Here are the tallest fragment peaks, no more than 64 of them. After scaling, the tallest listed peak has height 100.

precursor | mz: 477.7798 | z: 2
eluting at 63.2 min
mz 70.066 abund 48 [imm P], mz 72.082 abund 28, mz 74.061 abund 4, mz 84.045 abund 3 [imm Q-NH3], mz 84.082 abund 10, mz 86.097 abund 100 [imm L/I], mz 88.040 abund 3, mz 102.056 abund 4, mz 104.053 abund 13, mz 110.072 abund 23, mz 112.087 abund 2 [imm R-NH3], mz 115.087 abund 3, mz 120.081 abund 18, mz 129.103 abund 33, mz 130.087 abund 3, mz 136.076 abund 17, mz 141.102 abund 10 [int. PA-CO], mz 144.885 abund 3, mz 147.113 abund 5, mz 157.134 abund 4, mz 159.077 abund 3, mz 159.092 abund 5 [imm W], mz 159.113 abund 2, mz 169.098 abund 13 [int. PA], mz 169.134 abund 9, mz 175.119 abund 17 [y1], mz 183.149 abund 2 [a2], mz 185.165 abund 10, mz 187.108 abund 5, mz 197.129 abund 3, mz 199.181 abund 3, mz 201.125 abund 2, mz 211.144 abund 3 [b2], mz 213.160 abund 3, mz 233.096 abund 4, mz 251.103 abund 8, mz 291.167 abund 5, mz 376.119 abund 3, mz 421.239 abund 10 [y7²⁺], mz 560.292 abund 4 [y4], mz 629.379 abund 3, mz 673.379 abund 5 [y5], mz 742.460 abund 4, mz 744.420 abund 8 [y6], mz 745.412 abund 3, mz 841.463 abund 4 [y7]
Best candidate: IPALWQAR
Probability correct: 0.98
Modifications: none
Formula: C45H71N13O10
Calculated mass: 953.5447 Da
Precursor error: +0.4 ppm
Explained intensity: 49%
Backbone bonds with an ion: 5 of 7
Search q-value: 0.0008
Protein: Sulphate transporter (Pden_2612, A1B5A5)
Position in protein: 174-181

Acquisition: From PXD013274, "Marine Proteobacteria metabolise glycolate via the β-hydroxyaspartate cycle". The sample material stems from Paracoccus denitrificans PD1222. Sample conditions: strain: PD1222; material: cells; time: mid-exponential phase; extract: SDS lysate, tryptic peptides (SP3). Digestion was done with trypsin. Instrument of acquisition: Q Exactive.